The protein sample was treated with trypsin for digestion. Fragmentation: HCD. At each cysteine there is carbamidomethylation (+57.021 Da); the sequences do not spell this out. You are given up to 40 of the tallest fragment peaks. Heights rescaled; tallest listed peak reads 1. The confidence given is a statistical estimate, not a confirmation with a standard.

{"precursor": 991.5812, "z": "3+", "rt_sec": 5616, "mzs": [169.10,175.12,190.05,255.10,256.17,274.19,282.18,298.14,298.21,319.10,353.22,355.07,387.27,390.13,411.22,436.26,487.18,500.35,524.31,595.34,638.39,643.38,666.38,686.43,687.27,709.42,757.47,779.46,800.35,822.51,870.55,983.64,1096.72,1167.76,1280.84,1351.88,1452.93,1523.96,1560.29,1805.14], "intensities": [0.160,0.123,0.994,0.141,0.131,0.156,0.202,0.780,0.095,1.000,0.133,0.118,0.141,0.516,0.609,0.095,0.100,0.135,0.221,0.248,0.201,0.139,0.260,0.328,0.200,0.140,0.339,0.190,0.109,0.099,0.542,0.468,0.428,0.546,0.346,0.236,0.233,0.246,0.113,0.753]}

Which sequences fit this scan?
1. (ac)-M(ox)EAPAELLAALPALATALALLLAWLLVR - secure

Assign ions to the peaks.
{"int(AP)": 169.10, "y1": 175.12, "b1": 190.05, "b2-CH4SO": 255.10, "int(LAA)": 256.17, "y2": 274.19, "int(ALP)": 282.18, "int(EAP)": 298.14, "int(LLA)": 298.21, "b2": 319.10, "int(AALP)": 353.22, "y3": 387.27, "b3": 390.13, "int(PAEL)": 411.22, "b4": 487.18, "y4": 500.35, "int(PAELL)": 524.31, "int(PAELLA)": 595.34, "y5": 686.43, "b6": 687.27, "y6": 757.47, "b7": 800.35, "y7": 870.55, "y8": 983.64, "y9": 1096.72, "y10": 1167.76, "y11": 1280.84, "y12": 1351.88, "y13": 1452.93, "y14": 1523.96, "y17": 1805.14}

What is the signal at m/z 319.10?
m/z 319.10 is identified as b2, representing the first 2 residues (ME), charge 1+.

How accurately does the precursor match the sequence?
Using the theoretical m/z of 991.5801, one obtains an error of +1.1 ppm.

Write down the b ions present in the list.
b1, b2, b3, b4, b6 and b7.

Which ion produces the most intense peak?
m/z 319.10 = b2; the first 2 residues (ME), charge 1+.